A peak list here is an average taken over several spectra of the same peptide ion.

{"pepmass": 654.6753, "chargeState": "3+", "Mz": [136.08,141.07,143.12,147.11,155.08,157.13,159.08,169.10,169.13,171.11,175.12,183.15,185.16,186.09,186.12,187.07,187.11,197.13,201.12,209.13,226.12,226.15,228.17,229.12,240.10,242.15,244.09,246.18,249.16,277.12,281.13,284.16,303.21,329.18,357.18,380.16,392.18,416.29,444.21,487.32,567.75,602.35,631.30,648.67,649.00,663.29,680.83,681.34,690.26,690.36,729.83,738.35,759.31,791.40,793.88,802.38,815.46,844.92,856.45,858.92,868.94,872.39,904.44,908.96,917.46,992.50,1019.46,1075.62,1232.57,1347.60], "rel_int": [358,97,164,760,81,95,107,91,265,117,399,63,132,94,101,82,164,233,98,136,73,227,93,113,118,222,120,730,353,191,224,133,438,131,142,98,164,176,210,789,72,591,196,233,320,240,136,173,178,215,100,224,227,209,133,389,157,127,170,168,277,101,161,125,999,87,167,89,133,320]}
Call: KPGMDRSDLFNVN(deam)AGIVK 0.99
Modified residues: deamidation on N13; Molecular formula: C85H140N24O27S; Calculated monoisotopic mass: 1961.0040 Da; Explained intensity: 57%; Bonds covered: 11 of 17; Taxon: Escherichia coli; Stretches of unproven order: G3-D8, L9-F10
Peaks accounted for: internal-GI-CO = 143.12; y1 = 147.11; internal-PG = 155.08; internal-N(deam)A-CO = 159.08; internal-GI = 171.11; internal-N(deam)A = 187.07; internal-DL-CO = 201.12; b2-NH3 = 209.13; b2 = 226.15; y2-H2O = 228.17; internal-DL = 229.12; internal-AGI = 242.15; internal-N(deam)AG = 244.09; y2 = 246.18; internal-N(deam)AGI = 357.18; y4 = 416.29; b8^2 = 444.21; y5 = 487.32; y6 = 602.35; b11^2 = 631.30; p-H2O^3 = 648.67; p-NH3^3 = 649.00; b12^2 = 680.83; b12^2 13C = 681.34; b13-NH3^2 = 729.83; b13^2 = 738.35; b15-NH3^2 = 793.88; b15^2 = 802.38; y8 = 815.46; b16^2 = 858.92; y16^2 = 868.94; y17-NH3^2 = 908.96; y17^2 = 917.46; y10 = 1075.62

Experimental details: Organism: Escherichia coli. Method used for fragmentation: HCD.